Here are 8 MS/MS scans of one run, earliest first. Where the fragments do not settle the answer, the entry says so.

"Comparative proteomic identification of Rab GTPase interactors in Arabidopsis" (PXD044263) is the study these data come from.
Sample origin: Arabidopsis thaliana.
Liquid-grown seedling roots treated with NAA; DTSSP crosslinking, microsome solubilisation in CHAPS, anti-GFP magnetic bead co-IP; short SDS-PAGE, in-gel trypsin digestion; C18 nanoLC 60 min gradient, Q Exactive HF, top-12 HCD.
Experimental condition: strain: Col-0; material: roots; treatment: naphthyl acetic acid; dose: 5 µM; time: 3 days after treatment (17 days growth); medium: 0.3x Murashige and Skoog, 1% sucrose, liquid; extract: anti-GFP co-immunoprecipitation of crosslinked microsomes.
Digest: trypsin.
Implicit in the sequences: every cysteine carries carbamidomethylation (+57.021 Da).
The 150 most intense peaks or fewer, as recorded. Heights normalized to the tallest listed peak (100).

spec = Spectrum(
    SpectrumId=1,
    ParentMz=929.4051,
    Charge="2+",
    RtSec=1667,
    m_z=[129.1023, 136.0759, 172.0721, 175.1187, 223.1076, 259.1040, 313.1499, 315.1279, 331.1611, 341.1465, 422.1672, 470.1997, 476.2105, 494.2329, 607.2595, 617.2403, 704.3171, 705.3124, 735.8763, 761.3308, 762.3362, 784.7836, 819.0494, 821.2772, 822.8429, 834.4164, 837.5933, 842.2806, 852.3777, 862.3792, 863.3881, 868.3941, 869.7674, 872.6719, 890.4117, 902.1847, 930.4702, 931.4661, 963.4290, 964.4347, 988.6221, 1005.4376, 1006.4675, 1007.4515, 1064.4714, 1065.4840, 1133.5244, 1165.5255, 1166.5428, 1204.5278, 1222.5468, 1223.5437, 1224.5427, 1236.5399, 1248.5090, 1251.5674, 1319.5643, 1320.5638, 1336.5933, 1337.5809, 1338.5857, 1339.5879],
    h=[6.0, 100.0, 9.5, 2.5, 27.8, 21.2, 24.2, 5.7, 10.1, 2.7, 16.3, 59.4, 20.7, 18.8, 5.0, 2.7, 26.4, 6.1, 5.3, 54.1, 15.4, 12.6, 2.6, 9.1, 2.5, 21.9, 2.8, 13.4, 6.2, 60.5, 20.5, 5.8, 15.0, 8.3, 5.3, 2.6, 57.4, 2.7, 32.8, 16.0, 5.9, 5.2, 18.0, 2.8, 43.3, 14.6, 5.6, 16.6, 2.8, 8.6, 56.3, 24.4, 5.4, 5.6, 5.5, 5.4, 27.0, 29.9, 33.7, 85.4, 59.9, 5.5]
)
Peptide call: YSNGVN(deam)GTTTTGPHHQDA
Est. probability: 85%
Next best: none found
Peak identities:
136.0759 → imm Y
1337.5809 → y13
862.3792 → y8
1338.5857 → y13 isotope
470.1997 → y4
1222.5468 → y12
761.3308 → y7
1064.4714 → y10
963.4290 → y9
1320.5638 → y13-H2O isotope
223.1076 → a2
1319.5643 → y13-H2O
704.3171 → y6
1223.5437 → y12 isotope
259.1040 → int. SNG
863.3881 → y8 isotope
1165.5255 → y11
422.1672 → b4
964.4347 → y9 isotope
762.3362 → y7 isotope
1065.4840 → y10 isotope
172.0721 → int. NG
1204.5278 → y12-H2O
315.1279 → y3-H2O
1339.5879 → y13 2nd isotope
1224.5427 → y12 2nd isotope
607.2595 → y5

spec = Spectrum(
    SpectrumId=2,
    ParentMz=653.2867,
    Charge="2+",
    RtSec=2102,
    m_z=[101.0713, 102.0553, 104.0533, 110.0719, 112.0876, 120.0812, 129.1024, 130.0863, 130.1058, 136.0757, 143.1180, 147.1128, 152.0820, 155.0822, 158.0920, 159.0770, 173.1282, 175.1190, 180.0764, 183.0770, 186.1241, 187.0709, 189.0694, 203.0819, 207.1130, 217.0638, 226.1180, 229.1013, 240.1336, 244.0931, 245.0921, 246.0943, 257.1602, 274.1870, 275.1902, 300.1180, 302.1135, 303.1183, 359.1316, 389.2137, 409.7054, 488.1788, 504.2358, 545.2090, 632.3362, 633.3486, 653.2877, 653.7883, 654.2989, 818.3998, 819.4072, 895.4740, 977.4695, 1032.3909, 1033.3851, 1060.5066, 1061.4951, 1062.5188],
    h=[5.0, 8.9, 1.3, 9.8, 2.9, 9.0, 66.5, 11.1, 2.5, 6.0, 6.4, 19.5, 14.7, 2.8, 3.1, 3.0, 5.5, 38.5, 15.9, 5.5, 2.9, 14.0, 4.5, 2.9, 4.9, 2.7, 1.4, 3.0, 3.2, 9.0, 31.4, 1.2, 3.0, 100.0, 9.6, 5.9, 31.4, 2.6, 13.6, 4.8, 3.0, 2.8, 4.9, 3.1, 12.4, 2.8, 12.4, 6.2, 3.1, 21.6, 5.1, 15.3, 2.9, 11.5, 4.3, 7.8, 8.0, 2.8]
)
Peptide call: FN(-nh3)GGEGEKDDVR
Est. probability: 75%
Next best: none found
Peak identities:
274.1870 → y2
175.1190 → y1
302.1135 → b3
245.0921 → b2
818.3998 → y7
187.0709 → int. GE
359.1316 → b4
653.2877 → precursor++
632.3362 → y5
1032.3909 → b10
275.1902 → y2 isotope
120.0812 → imm F
244.0931 → int. GGE
102.0553 → imm E
1061.4951 → y10
653.7883 → precursor++ isotope
819.4072 → y7 isotope
504.2358 → y4
389.2137 → y3
1033.3851 → b10 isotope
158.0920 → y1-NH3
159.0770 → int. GE-CO
409.7054 → y7++
257.1602 → y2-NH3
112.0876 → imm R-NH3
488.1788 → b5
303.1183 → b3 isotope
246.0943 → b2 isotope

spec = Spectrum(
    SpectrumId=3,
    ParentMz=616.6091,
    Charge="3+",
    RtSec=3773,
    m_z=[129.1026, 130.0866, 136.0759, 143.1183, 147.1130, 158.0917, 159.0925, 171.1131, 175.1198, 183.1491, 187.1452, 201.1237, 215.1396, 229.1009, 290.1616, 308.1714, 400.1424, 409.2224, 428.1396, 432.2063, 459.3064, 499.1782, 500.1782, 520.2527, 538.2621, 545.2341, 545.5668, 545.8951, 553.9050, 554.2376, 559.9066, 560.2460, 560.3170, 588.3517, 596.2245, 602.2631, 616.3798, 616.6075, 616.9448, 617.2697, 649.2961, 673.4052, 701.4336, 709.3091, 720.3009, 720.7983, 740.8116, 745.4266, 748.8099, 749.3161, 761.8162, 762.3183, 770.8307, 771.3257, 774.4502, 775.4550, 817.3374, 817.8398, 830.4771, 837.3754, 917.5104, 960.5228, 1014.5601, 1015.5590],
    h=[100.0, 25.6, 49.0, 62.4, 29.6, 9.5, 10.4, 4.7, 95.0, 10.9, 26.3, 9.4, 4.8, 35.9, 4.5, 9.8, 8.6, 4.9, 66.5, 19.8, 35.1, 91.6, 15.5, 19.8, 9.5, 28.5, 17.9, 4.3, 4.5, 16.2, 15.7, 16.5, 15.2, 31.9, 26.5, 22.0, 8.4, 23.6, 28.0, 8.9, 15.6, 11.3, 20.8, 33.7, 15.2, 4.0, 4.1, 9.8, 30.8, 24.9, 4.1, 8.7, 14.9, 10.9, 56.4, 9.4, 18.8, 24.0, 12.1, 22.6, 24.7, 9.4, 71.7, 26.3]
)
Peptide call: AVHTALAYAMNEEFSR and a potassium ion in place of a proton (+37.956 Da), position not fixed by the fragments
Est. probability: 40%
Next best: none found
Peak identities:
175.1198 → y1
143.1183 → a2
136.0759 → imm Y
616.9448 → precursor+++ isotope
616.6075 → precursor+++
520.2527 → y4-H2O
560.2460 → y14+++ isotope
559.9066 → y14+++
720.3009 → b13++
770.8307 → y13++
771.3257 → y13++ isotope
308.1714 → b3
158.0917 → y1-NH3
538.2621 → y4
762.3183 → y13-NH3++
409.2224 → b4
171.1131 → b2
290.1616 → b3-H2O
761.8162 → y13-H2O++
720.7983 → b13++ isotope

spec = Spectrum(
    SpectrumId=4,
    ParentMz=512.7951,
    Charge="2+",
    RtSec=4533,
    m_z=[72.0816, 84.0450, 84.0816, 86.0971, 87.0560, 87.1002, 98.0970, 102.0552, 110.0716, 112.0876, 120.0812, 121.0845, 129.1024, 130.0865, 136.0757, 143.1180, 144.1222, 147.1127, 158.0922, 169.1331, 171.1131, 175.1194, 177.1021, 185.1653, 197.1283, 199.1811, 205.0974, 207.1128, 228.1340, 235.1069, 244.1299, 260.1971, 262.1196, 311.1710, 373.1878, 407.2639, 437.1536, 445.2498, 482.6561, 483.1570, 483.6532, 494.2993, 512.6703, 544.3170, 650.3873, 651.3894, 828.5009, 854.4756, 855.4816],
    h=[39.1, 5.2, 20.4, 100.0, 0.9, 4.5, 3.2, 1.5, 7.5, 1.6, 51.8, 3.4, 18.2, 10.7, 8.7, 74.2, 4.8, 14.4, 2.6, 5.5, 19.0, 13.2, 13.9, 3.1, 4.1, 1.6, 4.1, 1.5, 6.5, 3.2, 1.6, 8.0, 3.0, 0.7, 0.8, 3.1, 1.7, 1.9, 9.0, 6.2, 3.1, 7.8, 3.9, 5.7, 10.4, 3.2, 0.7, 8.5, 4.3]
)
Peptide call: GLGFGVSFLK
Est. probability: 99%
Next best: none found
Peak identities:
86.0971 → imm L/I
143.1180 → a2
120.0812 → imm F
72.0816 → imm V
84.0816 → imm K-NH3
171.1131 → b2
129.1024 → y1-H2O
147.1127 → y1
177.1021 → int. GF-CO
130.0865 → y1-NH3
650.3873 → y6
854.4756 → y8
260.1971 → y2
494.2993 → y4
228.1340 → b3
144.1222 → a2 isotope
87.1002 → imm L/I isotope
855.4816 → y8 isotope
205.0974 → int. GF
121.0845 → imm F isotope
235.1069 → int. SF
651.3894 → y6 isotope
407.2639 → y3
262.1196 → int. GFG
244.1299 → int. GVS
207.1128 → int. SF-CO

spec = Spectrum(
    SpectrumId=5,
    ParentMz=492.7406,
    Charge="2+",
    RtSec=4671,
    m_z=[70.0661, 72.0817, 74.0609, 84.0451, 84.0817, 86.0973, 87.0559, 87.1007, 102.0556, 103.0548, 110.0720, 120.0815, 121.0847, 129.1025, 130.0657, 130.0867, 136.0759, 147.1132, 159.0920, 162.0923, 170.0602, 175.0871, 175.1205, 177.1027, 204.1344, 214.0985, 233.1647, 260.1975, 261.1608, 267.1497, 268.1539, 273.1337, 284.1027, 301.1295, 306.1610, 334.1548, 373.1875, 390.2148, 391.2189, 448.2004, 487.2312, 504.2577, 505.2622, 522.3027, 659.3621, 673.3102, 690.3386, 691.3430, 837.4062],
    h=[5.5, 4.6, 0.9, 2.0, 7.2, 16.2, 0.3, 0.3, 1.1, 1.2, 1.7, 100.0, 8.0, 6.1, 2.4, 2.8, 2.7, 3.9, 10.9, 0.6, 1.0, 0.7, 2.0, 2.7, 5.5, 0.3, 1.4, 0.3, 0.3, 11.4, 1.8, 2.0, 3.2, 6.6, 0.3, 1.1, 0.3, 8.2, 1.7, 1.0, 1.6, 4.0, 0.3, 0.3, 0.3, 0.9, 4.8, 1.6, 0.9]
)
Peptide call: FFWNWGK
Est. probability: 99%
Next best: none found
Peak identities:
120.0815 → imm F
267.1497 → a2
159.0920 → imm W
390.2148 → y3
121.0847 → imm F isotope
84.0817 → imm K-NH3
301.1295 → int. WN
129.1025 → y1-H2O
204.1344 → y2
690.3386 → y5
504.2577 → y4
147.1132 → y1
130.0867 → y1-NH3
273.1337 → int. WN-CO
268.1539 → a2 isotope
391.2189 → y3 isotope
691.3430 → y5 isotope
487.2312 → y4-NH3
334.1548 → int. FW
448.2004 → int. FWN
837.4062 → y6
673.3102 → y5-NH3
306.1610 → int. FW-CO
505.2622 → y4 isotope
87.0559 → imm N
373.1875 → y3-NH3

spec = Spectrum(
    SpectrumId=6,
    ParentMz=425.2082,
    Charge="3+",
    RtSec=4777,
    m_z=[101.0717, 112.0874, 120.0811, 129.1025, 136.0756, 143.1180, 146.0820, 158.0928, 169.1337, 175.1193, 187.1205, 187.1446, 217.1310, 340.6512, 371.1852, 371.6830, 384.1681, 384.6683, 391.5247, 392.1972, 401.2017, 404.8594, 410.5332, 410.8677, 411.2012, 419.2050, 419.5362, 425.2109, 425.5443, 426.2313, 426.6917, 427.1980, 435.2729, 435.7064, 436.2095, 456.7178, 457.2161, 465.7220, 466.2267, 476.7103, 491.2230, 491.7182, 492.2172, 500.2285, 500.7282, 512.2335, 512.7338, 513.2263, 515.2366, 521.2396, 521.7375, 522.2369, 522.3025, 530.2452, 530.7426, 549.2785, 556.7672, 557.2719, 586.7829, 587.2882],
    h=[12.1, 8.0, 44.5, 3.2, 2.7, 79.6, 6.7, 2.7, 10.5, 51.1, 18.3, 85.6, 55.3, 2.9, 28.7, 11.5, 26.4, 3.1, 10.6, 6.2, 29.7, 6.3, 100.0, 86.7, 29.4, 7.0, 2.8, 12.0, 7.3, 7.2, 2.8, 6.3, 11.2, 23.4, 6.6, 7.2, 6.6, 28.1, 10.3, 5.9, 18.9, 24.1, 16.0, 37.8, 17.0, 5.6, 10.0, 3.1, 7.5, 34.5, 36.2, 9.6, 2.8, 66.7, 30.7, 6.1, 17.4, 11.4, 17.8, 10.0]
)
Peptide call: TLEELQSLFR plus a calcium ion in place of two protons (+37.947 Da), site not determined
Est. probability: 90%
Next best: none found
Peak identities:
187.1446 → a2
530.2452 → y8++
175.1193 → y1
120.0811 → imm F
521.7375 → y8-NH3++
521.2396 → y8-H2O++
530.7426 → y8++ isotope
465.7220 → y7++
586.7829 → y9++
101.0717 → imm Q
425.2109 → precursor+++
435.2729 → y3
391.5247 → y9+++
466.2267 → y7++ isotope
587.2882 → y9++ isotope
522.2369 → y8-NH3++ isotope
112.0874 → imm R-NH3
425.5443 → precursor+++ isotope
456.7178 → y7-H2O++
419.2050 → precursor-H2O+++
457.2161 → y7-H2O++ isotope
522.3025 → y4
419.5362 → precursor-H2O+++ isotope
158.0928 → y1-NH3

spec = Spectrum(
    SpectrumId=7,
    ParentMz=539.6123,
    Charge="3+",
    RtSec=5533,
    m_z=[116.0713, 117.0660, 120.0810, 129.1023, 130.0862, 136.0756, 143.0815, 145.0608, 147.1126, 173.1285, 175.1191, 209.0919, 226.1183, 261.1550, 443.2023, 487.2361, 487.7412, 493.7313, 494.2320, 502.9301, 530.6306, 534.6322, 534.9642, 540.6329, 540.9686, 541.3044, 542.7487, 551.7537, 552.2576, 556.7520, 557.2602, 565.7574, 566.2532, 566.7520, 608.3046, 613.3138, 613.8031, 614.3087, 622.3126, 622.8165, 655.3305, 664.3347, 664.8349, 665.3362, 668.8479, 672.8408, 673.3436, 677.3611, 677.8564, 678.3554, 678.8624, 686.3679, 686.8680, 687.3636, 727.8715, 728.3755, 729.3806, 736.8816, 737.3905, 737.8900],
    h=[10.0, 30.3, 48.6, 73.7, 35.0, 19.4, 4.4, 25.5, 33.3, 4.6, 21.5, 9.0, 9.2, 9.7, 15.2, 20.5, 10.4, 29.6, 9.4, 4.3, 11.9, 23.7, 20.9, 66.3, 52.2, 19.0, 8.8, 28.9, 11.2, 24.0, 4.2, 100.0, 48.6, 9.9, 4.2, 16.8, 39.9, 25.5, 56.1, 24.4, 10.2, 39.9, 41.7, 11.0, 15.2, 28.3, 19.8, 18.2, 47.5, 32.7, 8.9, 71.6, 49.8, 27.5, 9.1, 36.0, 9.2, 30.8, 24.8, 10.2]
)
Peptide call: unknown

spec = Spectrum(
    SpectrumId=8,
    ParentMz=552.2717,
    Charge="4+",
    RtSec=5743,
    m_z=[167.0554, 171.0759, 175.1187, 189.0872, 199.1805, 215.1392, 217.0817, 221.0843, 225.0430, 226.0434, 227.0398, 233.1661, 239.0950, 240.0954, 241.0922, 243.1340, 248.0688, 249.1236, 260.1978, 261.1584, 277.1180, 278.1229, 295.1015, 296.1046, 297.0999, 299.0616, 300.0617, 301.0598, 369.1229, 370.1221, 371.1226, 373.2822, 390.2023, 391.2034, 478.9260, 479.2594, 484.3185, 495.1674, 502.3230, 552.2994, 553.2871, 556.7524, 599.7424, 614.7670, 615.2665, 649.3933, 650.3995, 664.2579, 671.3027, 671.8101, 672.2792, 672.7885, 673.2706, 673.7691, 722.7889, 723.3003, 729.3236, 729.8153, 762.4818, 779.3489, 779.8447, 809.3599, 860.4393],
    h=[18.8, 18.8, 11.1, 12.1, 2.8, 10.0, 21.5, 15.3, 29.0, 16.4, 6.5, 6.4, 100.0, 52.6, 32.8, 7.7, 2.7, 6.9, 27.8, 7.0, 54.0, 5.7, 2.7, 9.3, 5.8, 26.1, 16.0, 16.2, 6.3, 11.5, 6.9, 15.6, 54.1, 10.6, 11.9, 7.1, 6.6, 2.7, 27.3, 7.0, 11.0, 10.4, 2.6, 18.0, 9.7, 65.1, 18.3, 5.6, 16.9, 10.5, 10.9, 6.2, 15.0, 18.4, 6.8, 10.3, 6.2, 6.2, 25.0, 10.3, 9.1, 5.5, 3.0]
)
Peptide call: TDSCISTADKVEVLFELIK and a calcium ion in place of two protons (+37.947 Da), position not fixed by the fragments
Est. probability: 40%
Next best: none found
Peak identities:
649.3933 → y5
390.2023 → int. LFE
260.1978 → y2
502.3230 → y4
762.4818 → y6
217.0817 → b2
673.7691 → b12++ isotope
650.3995 → y5 isotope
373.2822 → y3
673.2706 → b12++
189.0872 → a2
391.2034 → int. LFE isotope
779.3489 → b14++
779.8447 → b14++ isotope
722.7889 → b13++
484.3185 → y4-H2O
664.2579 → b6
599.7424 → b11-H2O++